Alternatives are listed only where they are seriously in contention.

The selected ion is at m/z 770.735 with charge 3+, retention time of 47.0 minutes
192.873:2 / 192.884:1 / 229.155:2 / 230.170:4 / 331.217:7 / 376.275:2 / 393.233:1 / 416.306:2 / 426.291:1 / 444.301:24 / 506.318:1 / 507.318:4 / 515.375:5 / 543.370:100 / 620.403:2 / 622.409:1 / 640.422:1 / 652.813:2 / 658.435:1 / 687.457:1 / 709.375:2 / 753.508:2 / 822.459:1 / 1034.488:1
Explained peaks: 376.275 y1 +K(tmt) | 507.318 y2 +M | 709.375 y4 +SD | 822.459 y5 +L | 1034.488 b8 | 230.170 intact tag
Top hit: (tmt)-SEADSDSLVNGLALSDMK(tmt)
Estimated probability: 90%
Next best: none
Mods: a TMT 6/10/11-plex tag on the N-terminus and a TMT 6/10/11-plex tag on K18
Calculated mass: 2309.1826 Da
Bonds covered: 5 of 17
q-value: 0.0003
From protein: Cyclophilin-like domain-containing protein (DQK91_16420, A0A6P1ZD12)
Neutral mass: 2309.183 Da
Cleavage: one end was not made by the enzyme

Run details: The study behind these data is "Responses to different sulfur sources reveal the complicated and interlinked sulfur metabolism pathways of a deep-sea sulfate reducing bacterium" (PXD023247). The sample under study is from Oceanidesulfovibrio marinus. Proteins were subjected to digestion with trypsin. How were the spectra acquired? On Q Exactive Plus, using HCD.